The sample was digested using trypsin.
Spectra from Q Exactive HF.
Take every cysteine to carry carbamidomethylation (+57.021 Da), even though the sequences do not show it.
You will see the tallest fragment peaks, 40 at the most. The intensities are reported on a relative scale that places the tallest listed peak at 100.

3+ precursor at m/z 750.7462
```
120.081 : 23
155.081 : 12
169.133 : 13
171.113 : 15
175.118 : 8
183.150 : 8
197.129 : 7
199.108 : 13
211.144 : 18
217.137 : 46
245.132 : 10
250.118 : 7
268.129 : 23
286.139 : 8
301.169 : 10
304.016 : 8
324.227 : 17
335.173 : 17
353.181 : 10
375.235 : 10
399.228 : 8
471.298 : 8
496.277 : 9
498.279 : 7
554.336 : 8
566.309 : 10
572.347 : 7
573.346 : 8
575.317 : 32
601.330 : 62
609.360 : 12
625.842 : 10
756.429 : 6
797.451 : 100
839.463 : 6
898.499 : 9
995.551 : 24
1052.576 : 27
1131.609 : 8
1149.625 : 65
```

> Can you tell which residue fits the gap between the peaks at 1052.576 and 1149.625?
The gap amounts to 97.049; the matching residue is proline (P) at residue mass 97.053.

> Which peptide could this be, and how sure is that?
MLPSTPLLFTPGPTPVPESLR
Est. probability: 99%

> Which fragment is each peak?
ion	m/z
y7	797.451
y11	1149.625
y5	601.330
a2	217.137
y11²⁺	575.317
y10	1052.576
y9	995.551
internal PST-H2O	268.129
immonium F	120.081
internal LP	211.144
internal PLL	324.227
internal TP-CO	171.113
internal PV-CO	169.133
internal TP	199.108
internal PG	155.081
internal PSTPLL	609.360
internal TPGP	353.181
y5²⁺	301.169
b2	245.132
y12²⁺	625.842
y11-H2O²⁺	566.309
y3	375.235
y8	898.499
internal PSTPL	496.277
internal LP-CO	183.150
y11-H2O	1131.609
internal PLLF	471.298
y7²⁺	399.228
y1	175.118
internal PST	286.139
internal PV	197.129
y9²⁺	498.279
internal PLLFT	572.347